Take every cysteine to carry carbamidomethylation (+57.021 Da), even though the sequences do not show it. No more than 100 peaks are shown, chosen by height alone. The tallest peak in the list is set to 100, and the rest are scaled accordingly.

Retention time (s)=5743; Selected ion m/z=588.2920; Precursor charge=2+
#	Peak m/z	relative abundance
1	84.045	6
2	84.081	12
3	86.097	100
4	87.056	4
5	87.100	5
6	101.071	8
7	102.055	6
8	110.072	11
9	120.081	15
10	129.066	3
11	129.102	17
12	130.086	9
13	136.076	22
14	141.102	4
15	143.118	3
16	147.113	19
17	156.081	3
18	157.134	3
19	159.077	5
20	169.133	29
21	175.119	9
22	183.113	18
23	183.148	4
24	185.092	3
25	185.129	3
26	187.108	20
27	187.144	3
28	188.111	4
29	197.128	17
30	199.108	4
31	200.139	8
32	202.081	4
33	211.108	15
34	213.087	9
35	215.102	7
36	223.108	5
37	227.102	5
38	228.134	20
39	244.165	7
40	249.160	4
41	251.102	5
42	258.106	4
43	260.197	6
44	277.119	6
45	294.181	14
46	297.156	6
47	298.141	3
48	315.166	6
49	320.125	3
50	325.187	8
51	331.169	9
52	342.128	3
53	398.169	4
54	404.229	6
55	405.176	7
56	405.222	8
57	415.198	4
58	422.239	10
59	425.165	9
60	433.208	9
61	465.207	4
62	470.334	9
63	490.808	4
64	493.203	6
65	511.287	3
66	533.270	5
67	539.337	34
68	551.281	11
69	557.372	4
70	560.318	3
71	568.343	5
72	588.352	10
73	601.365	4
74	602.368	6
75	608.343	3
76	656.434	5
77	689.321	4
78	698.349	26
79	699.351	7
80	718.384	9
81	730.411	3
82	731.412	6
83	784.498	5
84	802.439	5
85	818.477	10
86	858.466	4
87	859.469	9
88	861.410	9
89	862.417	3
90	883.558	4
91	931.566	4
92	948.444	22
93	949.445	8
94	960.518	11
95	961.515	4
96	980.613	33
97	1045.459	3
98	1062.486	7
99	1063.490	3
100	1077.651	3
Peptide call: LNSYFEQFK [99%]
Theoretical neutral mass: 1174.5659 Da
Peak labels:
y1	147.113
y2	294.181
y3	422.239
y4	551.281
y5	698.349
y6	861.410
y7	948.444
y8	1062.486
b2	228.134
b3	315.166
y1-H2O	129.102
y1-NH3	130.086
y3-H2O	404.229
y4-H2O	533.270
y8-NH3	1045.459
b2-NH3	211.108
b3-H2O	297.156
b3-NH3	298.141
a2	200.139
internal SYF	398.169
internal FEQ	405.176
Imm-E-H2O	84.045
Imm-K-NH3	84.081
Imm-L/I	86.097
Imm-N	87.056
Imm-Q	101.071
Imm-E	102.055
Imm-F	120.081
Imm-Y	136.076
Imm-L/I 13C	87.100
y5 13C	699.351
y6 13C	862.417
y7 13C	949.445
y8 13C	1063.490

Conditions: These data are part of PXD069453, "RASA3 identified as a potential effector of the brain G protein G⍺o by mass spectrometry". Taxonomy: Mus musculus. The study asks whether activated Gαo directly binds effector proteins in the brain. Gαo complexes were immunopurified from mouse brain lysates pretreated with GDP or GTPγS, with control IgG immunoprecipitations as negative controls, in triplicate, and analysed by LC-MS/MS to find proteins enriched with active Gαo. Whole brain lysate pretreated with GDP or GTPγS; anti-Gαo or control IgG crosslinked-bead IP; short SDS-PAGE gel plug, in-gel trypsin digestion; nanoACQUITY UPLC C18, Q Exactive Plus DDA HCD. Recorded for this sample: material: whole brain lysate immunoprecipitate; treatment: control IgG IP; extract: gel plug in-gel tryptic digest. Protease used: trypsin. Fragmentation: HCD; instrument: Q Exactive Plus.